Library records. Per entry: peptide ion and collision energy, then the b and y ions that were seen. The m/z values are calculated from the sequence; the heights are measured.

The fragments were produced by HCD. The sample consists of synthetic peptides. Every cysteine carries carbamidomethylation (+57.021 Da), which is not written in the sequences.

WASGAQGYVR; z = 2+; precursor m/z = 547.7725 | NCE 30
175.1190	14	y1
258.1237	19	b2
274.1874	2	y2
311.6690	1	y5²⁺
345.1557	6	b3
419.2143	1	y8²⁺
437.2507	1	y3
473.2143	2	b5
494.2722	19	y4
622.3307	16	y5
693.3679	9	y6
750.3893	29	y7
837.4213	100	y8
908.4584	51	y9

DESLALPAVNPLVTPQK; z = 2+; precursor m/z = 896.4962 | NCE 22
147.1128	1	y1
245.0768	2	b2
275.1714	1	y2
332.1089	3	b3
372.2242	5	y3
445.1929	4	b4
473.2718	10	y4
516.2300	28	b5
572.3402	1	y5
582.3428	5	y11²⁺
629.3141	35	b6
638.8848	6	y12²⁺
674.4034	1	y13²⁺
685.4243	1	y6
726.3668	1	b7
730.9454	1	y14²⁺
774.4614	1	y15²⁺
782.4771	3	y7
797.4039	1	b8
995.5884	2	y9
1010.5153	1	b10
1066.6255	2	y10
1107.5681	1	b11
1163.6783	100	y11
1220.6521	1	b12
1276.7623	11	y12
1319.7206	3	b13
1347.7994	5	y13
1420.7682	1	b14
1460.8835	1	y14

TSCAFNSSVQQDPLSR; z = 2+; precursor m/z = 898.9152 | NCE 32
175.1190	7	y1
189.0870	4	b2
262.1510	7	y2
349.1176	8	b3
375.2350	2	y3
420.1548	8	b4
472.2878	100	y4
567.2231	4	b5
587.3148	11	y5
681.2661	2	b6
715.3734	12	y6
768.2981	2	b7
843.4319	29	y7
855.3301	1	b8
942.5003	15	y8
954.3986	1	b9
1029.5323	25	y9
1082.4572	1	b10
1116.5643	31	y10
1230.6073	37	y11
1377.6757	23	y12
1448.7129	10	y13
1608.7435	1	y14